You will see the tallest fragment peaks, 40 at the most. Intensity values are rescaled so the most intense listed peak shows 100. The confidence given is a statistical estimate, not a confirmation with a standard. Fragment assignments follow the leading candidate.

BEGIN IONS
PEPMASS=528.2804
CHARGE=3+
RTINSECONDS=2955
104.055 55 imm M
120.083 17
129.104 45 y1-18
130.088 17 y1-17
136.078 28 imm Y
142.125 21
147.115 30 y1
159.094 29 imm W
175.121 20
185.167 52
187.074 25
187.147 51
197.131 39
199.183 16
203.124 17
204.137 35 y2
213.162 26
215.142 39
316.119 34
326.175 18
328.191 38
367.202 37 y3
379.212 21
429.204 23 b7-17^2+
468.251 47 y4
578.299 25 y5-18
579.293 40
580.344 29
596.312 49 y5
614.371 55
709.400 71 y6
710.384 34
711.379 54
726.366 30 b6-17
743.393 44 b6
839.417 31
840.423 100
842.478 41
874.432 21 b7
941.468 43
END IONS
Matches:
1. KSLWNNMLQTYGK, confident, 99%
PTMs: none | Chemical formula: C71H111N19O20S | Calculated monoisotopic mass: 1581.7973 Da | Mass error: +13.9 ppm | Cleavages seen: 7 of 12 | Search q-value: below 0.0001 | Order taken from the database: K1-N6

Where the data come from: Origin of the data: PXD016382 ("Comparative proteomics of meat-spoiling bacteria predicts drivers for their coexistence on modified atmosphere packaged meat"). Sample conditions: material: bacterial cells; medium: meat simulation medium; time: exponential growth phase. Protease for the digest: trypsin. The fragmentation method was HCD, and the measurements were made on Q Exactive HF-X.